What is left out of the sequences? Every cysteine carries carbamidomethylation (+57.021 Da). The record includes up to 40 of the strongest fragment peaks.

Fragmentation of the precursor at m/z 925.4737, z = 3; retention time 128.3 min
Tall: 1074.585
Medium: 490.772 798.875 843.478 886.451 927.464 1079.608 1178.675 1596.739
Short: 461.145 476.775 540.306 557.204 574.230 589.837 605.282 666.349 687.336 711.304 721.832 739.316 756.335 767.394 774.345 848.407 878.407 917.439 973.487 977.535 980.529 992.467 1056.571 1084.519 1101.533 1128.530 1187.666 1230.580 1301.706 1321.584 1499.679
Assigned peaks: 605.282 = y5; 886.451 = y8 +PAL; 973.487 = y9 +S; 1101.533 = y10 +Q; 1230.580 = y11 +E; 721.832 = y13 2+ +PD; 1499.679 = y14 +G; 1596.739 = y15 +P; 798.875 = y15 2+; 848.407 = y16 2+ +V; 843.478 = b7; 980.529 = b8 +H; 490.772 = b8 2+; 1079.608 = b9 +V; 540.306 = b9 2+; 1178.675 = b10 +V; 589.837 = b10 2+; 1084.519 = y10-NH3
Candidates, best first:
#1 KQLCLSLHVVPGPDEQSPALAEEEK | probable
Modifications: only the fixed ones; Chemical formula: C120H196N32O41S; Monoisotopic mass: 2773.3956 Da; Error: +1.3 ppm; Matched intensity: 49%; Cleavages seen: 11 of 24; Order not fixed by the main ion series: K1-L7, P13-D14, P18-L20, A21-K25
Likely interfering peptide: TVCGENLPPLTYDQLK [z=2] - 666.349 = y5; 767.394 = y6; 774.345 = b7; 977.535 = y8; 1074.585 = y9; 1187.666 = y10; 1301.706 = y11

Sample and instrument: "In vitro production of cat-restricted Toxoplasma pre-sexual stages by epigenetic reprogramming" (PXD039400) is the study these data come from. The study covers Homo sapiens and Toxoplasma gondii RH. The sample: strain: RH AP2XII-1 mAID / AP2XI-2 mAID; material: infected human foreskin fibroblast cells; genotype: AP2XII-1 and AP2XI-2 conditional double knockdown (auxin-inducible degron); treatment: indole-3-acetic acid (AP2 depletion); time: 48 h; medium: DMEM with 10% fetal bovine serum. Proteins were subjected to digestion with trypsin. Recorded on Q Exactive HF.